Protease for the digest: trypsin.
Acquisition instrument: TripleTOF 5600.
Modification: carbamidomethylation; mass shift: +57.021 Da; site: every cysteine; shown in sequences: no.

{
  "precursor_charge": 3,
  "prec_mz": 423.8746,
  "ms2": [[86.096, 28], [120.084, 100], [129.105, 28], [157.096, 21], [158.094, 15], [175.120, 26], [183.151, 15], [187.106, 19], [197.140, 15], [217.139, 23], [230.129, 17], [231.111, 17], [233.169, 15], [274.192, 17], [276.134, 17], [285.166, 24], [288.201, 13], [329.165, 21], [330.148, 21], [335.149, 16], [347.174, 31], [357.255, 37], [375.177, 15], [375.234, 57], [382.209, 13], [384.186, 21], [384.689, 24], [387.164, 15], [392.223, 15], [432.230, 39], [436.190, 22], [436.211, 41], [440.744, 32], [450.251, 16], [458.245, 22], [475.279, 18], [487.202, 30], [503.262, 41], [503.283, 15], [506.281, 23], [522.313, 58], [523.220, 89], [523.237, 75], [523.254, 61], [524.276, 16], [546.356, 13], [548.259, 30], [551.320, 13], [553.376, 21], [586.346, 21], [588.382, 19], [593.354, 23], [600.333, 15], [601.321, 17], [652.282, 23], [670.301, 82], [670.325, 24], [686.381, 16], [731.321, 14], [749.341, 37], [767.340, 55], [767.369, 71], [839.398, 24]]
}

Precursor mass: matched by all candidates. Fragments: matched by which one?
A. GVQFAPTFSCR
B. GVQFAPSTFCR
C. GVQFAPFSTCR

The peptide is GVQFAPFSTCR (C).

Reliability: 99%
Annotation: F immonium at 120.084 | y5 at 670.301 | y4 at 523.237 | y6 at 767.340 | b5 at 503.262 | b4 at 432.230 | y6-H2O at 749.341 | int(QFA) at 347.174 | y9-H2O^2+ at 548.259 | y1 at 175.120 | y5-H2O at 652.282 | y3 at 436.190 | b2 at 157.096 | y6^2+ at 384.186 | y2 at 335.149 | y1-NH3 at 158.094 | y6-H2O^2+ at 375.177